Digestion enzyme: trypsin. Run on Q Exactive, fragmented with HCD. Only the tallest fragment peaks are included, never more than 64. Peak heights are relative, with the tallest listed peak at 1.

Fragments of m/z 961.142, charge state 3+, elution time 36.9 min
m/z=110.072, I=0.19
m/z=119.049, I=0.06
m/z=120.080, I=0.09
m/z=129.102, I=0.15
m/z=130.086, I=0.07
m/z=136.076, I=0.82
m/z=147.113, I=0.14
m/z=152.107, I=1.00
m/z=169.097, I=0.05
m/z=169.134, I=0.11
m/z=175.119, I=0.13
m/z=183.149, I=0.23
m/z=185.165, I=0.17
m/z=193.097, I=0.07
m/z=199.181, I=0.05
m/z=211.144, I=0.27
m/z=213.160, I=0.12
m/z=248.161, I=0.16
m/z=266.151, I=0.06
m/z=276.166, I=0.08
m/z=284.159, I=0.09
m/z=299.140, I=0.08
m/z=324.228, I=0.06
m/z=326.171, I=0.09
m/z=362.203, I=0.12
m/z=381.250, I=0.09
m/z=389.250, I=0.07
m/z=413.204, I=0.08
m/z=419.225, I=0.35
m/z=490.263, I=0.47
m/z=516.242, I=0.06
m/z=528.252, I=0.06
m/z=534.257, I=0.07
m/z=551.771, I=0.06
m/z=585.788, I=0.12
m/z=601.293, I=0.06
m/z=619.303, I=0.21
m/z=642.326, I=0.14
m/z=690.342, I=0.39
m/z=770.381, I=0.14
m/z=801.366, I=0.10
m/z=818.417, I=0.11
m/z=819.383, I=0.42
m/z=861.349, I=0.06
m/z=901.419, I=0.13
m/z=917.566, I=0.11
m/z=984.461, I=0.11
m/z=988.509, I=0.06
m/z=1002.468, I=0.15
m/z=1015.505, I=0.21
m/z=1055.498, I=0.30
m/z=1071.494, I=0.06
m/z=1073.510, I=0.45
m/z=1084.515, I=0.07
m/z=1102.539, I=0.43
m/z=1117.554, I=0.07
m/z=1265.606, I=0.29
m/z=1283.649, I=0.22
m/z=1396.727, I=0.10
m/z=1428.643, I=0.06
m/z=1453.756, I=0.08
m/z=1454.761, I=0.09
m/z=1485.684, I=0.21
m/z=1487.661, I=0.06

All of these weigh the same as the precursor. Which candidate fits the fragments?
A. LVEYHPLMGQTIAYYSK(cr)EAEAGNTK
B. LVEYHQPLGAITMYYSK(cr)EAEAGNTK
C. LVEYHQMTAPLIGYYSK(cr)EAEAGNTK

The answer is C. The number of matched b and y ions is 16 for A, 17 for B and 23 for C.

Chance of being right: 99%
Interpreted peaks:
immonium Y 136.08
y5 490.26
b9 1073.51
y10 1102.54
y8 819.38
y7 690.34
y4 419.23
b9-H2O 1055.50
y11 1265.61
PL internal 211.14
PL-CO internal 183.15
b11 1283.65
y6 619.30
y9 1015.51
y13 1485.68
immonium H 110.07
a2 185.17
y2 248.16
b8 1002.47
y1-H2O 129.10
y1 147.11
b6 770.38
b5 642.33
b7 901.42
b10++ 585.79
b2 213.16
y3 362.20
b8-H2O 984.46
b12 1396.73
y8-H2O 801.37
K(cr)E internal 326.17
SK(cr) internal 284.16
PLIG internal 381.25
b13 M+1 1454.76
SK(cr)E internal 413.20
b13 1453.76
y1-NH3 130.09
y10-H2O 1084.52
b9-H2O++ 528.25
SK(cr)-H2O internal 266.15
y6-H2O 601.29
PLI internal 324.23
y10++ 551.77
AP internal 169.10